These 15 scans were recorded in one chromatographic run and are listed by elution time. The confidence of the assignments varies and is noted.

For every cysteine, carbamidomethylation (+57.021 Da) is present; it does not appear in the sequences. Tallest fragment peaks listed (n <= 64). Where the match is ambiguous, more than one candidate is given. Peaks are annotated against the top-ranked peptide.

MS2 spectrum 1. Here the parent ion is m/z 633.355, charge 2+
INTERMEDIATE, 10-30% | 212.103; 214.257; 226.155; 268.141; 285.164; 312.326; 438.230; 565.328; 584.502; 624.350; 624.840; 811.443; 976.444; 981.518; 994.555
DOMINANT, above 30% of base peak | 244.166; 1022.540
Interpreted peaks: 244.17 (y2), 285.16 (b2), 811.44 (b6), 1022.54 (b8), 226.16 (y2-H2O), 438.23 (y4-NH3), 268.14 (b2-NH3), 624.35 (parent-H2O++), 624.84 (parent-NH3++), 212.10 (PN internal)
Shortlist: {"QRPK[+72.0211]TQPNPK": "40%"}

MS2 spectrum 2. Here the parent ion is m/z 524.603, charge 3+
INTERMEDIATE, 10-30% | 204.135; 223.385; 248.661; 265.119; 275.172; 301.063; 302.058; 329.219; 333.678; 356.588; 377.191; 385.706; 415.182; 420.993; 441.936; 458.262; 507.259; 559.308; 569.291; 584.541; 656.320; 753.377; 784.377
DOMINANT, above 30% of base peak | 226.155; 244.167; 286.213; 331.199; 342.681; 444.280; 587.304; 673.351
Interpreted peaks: 244.17 (y2), 331.20 (y3), 444.28 (y4), 559.31 (y5), 673.35 (y6), 329.22 (b2), 458.26 (b3), 587.30 (b4), 342.68 (b5++), 226.16 (y2-H2O), 656.32 (y6-NH3), 784.38 (y7-NH3), 569.29 (b4-H2O), 333.68 (b5-H2O++), 753.38 (b6-H2O), 377.19 (b6-H2O++)
Shortlist: {"K[+72.0211]KEEPSQNDISPK": "45%", "KK[+72.0211]EEPSQNDISPK": "45%"}
Localization is not certain.

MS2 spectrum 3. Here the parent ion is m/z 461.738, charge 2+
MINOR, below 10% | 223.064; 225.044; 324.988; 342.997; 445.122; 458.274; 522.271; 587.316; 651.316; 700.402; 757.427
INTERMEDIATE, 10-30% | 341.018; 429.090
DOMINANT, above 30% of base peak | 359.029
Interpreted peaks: 522.27 (y3), 651.32 (y4), 458.27 (y3-CH4SO), 587.32 (y4-CH4SO), 700.40 (y5-CH4SO)
Shortlist: {"TGLEK[+72.0211]M[+15.9949]R": "40%"}

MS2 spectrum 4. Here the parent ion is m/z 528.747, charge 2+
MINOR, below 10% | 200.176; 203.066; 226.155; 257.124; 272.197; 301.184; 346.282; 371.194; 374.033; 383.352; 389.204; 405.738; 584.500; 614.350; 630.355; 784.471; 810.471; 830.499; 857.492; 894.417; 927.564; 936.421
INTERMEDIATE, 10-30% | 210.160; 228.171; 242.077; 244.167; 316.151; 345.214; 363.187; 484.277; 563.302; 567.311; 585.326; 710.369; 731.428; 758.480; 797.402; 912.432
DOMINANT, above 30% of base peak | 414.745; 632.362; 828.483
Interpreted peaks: 363.19 (y3), 563.30 (y4), 710.37 (y5), 797.40 (y6), 912.43 (y7), 894.42 (y7-H2O), 242.08 (b3-H2O)
Shortlist: {"GSDSFK[+72.0211]SEK": "90%"}
Cleavages seen: 5 of 8

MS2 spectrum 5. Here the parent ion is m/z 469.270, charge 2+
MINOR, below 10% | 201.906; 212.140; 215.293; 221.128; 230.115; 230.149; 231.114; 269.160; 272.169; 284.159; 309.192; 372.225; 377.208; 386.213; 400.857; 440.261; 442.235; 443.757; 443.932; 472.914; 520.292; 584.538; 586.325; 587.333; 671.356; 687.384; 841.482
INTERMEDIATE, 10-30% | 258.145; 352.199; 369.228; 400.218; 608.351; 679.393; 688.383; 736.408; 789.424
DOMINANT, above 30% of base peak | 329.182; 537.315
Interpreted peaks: 272.17 (y2), 369.23 (y3), 440.26 (y4), 537.32 (y5), 269.16 (y5++), 608.35 (y6), 679.39 (y7), 736.41 (y8), 258.15 (b2), 329.18 (b3), 400.22 (b4), 352.20 (y3-NH3), 520.29 (y5-NH3), 230.15 (a2), 372.23 (a4)
Shortlist: {"K[+72.0211]GAAPAPPR picked at isotope +1": "90%"}
Cleavages seen: 7 of 8

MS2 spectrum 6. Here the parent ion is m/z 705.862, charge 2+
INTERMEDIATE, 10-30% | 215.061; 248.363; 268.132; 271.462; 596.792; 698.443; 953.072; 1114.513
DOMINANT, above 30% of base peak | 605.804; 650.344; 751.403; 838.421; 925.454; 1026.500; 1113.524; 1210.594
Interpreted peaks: 650.34 (y5), 751.40 (y6), 838.42 (y7), 925.45 (y8), 1026.50 (y9), 1113.52 (y10), 1210.59 (y11), 605.80 (y11++), 596.79 (y11-H2O++)
Shortlist: {"SLPSTSSTSSTK[+72.0211]R": "85%"}
Cleavages seen: 7 of 12

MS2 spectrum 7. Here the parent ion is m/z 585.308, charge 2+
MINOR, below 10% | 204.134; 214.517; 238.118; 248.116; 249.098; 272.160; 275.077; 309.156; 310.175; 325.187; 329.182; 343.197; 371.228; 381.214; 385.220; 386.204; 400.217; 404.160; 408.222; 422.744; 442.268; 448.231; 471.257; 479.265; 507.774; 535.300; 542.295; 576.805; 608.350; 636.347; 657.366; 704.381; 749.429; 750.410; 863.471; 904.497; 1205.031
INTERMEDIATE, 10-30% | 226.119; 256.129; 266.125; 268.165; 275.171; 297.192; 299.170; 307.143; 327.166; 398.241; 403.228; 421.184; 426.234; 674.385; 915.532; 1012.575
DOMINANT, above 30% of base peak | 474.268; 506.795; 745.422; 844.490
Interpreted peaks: 307.14 (y2), 421.18 (y3), 704.38 (y6), 904.50 (y7), 266.13 (b2), 636.35 (b5), 749.43 (b6), 863.47 (b7), 404.16 (y3-NH3), 248.12 (b2-H2O), 249.10 (b2-NH3), 448.23 (b3-H2O), 608.35 (a5)
Shortlist: {"HQK[+72.0211]GLLNCK": "40%"}

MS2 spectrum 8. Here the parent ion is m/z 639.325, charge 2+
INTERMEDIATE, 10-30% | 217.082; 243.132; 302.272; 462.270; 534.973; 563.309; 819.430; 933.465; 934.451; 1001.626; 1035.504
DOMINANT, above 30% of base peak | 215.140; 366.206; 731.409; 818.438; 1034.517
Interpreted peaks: 462.27 (y3), 563.31 (y4), 731.41 (y6), 366.21 (y6++), 818.44 (y7), 933.47 (y8), 1034.52 (y9), 243.13 (b2), 215.14 (a2), 217.08 (TD internal)
Shortlist: {"ELTDSPATSK[+72.0211]R picked at isotope +1": "90%"}
Cleavages seen: 6 of 10

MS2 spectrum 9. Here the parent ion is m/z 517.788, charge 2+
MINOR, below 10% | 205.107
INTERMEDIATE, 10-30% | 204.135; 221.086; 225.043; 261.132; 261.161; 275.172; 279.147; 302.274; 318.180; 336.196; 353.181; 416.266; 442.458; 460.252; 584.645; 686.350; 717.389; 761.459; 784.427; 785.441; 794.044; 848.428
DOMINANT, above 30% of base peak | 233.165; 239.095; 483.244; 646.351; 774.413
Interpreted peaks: 204.14 (y2), 275.17 (y3), 646.35 (y7), 717.39 (y8), 774.41 (y9), 261.16 (b2), 318.18 (b3), 233.17 (a2)
Shortlist: {"LFGAGGGK[+72.0211]AGK": "75%"}

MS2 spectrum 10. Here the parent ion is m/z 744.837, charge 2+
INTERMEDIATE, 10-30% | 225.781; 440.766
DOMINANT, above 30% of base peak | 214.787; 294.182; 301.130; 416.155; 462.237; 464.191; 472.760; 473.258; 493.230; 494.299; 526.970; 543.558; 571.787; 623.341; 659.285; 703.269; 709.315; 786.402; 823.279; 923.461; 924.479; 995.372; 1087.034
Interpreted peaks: 294.18 (y2), 494.30 (y3), 623.34 (y4), 786.40 (y5), 923.46 (y6), 462.24 (y6++), 709.32 (y10++), 703.27 (b6), 995.37 (b8), 301.13 (YH internal), 416.16 (DYH internal), 464.19 (YHY internal), 493.23 (YEK[+72.0211] internal)
Shortlist: {"ATDDYHYEK[+72.0211]FK": "90%"}
Cleavages seen: 6 of 10

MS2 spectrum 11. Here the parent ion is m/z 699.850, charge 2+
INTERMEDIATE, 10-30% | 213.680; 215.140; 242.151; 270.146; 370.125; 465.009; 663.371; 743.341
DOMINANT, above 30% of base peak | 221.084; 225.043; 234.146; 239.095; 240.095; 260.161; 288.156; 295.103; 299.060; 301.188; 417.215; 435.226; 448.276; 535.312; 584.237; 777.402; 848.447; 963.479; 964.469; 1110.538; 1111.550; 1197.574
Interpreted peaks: 234.15 (y2), 448.28 (y4), 535.31 (y5), 663.37 (y7), 777.40 (y8), 848.45 (y9), 963.48 (y10), 1110.54 (y11), 1197.57 (y12), 288.16 (b2), 435.23 (b3), 270.15 (b2-H2O), 417.22 (b3-H2O), 260.16 (a2), 215.14 (TL internal), 1111.55 (y11 isotope)
Shortlist: {"K[+72.0211]SFDANGASTLSK picked at isotope +1": "90%"}
Cleavages seen: 9 of 12

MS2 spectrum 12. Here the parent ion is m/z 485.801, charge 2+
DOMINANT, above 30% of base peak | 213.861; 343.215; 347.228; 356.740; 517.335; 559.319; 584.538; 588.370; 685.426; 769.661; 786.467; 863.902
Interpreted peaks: 347.23 (y2), 517.34 (y4), 588.37 (y5), 685.43 (y6), 343.22 (y6++), 786.47 (y7)
Shortlist: {"LATPAGLK[+72.0211]K": "70%", "LATPAGLKK[+72.0211]": "20%"}
Localization is not certain.

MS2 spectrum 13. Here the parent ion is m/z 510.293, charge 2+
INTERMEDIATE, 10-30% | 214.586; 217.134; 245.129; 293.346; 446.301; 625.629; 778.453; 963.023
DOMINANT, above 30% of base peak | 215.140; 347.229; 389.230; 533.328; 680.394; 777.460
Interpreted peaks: 347.23 (y2), 446.30 (y3), 533.33 (y4), 680.39 (y5), 777.46 (y6), 389.23 (y6++), 215.14 (a2), 217.13 (PF-CO internal), 245.13 (PF internal)
Shortlist: {"EIPFSVK[+72.0211]K": "65%", "EIPFSVKK[+72.0211]": "10%"}
Localization is not certain.

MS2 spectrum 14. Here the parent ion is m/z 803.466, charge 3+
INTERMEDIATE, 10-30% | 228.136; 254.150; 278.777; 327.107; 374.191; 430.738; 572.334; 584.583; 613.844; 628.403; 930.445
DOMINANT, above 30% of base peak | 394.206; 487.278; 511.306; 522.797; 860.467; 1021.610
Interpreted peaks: 628.40 (y5), 1021.61 (y9), 511.31 (y9++), 374.19 (b8++), 860.47 (b9), 430.74 (b9++), 487.28 (b10++), 522.80 (b11++), 572.33 (b12++), 613.84 (b13-H2O++)
Shortlist: {"SLHSAGPPLLAVTAAPPAQPLAKK[+72.0211] picked at isotope +1": "20%", "SLHSAGPPLLAVTAAPPAQPLAK[+72.0211]K picked at isotope +1": "15%"}
Localization is not certain.

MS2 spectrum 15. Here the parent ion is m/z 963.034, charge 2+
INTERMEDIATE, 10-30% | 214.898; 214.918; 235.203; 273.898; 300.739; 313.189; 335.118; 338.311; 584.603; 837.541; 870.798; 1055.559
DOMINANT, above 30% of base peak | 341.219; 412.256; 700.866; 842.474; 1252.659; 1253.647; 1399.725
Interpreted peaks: 842.47 (y7), 1252.66 (y11), 1399.73 (y12), 341.22 (b3), 412.26 (b4), 313.19 (QAI internal)
Shortlist: {"LVQAIFPTPDPAALK[+72.0211]DR picked at isotope +1": "40%"}

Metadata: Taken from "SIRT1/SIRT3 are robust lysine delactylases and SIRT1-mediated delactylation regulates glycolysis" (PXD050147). The sample derives from Homo sapiens. Sample conditions: strain: HepG2; material: cells; health: hepatoblastoma; genotype: wild type; extract: lysine lactylation peptide enrichment (pan anti-Kla). Proteolytic enzyme: trypsin. Instrument: Q Exactive HF (fragmentation by HCD).